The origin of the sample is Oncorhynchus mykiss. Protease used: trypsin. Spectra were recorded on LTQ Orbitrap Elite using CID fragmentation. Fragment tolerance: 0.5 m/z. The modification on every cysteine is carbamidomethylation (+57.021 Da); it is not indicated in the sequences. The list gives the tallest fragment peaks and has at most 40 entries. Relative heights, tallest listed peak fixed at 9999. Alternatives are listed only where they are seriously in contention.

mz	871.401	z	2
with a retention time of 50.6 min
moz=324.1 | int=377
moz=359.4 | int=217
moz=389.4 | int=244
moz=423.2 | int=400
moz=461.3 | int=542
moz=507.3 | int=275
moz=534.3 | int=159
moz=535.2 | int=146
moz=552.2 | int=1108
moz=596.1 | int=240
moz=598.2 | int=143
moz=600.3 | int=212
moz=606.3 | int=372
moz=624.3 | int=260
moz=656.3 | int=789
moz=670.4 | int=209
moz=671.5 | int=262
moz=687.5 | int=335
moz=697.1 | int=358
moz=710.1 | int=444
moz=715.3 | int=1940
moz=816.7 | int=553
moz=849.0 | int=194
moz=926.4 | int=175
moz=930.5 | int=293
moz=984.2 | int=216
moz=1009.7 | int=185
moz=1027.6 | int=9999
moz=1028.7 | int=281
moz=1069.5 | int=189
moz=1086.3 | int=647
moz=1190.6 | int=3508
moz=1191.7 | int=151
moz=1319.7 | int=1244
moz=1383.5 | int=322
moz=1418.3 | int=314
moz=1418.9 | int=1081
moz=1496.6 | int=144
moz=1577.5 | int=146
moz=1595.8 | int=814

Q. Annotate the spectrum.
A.
324.1  b2
359.4  y3
423.2  b3
534.3  b4-H2O
552.2  b4
596.1  y10++
656.3  y6
697.1  b5-H2O
710.1  y12++
715.3  b5
926.4  b7
930.5  y8
1027.6  y9
1028.7  y9 isotope
1069.5  b8-NH3
1086.3  b8
1190.6  y10
1191.7  y10 isotope
1319.7  y11
1383.5  b11
1418.9  y12
1496.6  b12
1595.8  b13

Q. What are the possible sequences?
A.
1. YCVEYPNCPAELVK	confident, 99%

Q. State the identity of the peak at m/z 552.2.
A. That's b4 at m/z 552.2, in other words the first 4 residues (YCVE), charge 1+.

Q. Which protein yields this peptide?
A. Phosvitin (A0A8K9UXD9), residues 439 to 452; the same sequence is also encoded elsewhere (other genes: 8).

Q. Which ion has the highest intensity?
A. The identity of the m/z 1027.6 peak is y9: the last 9 residues (PNCPAELVK), charge 1+.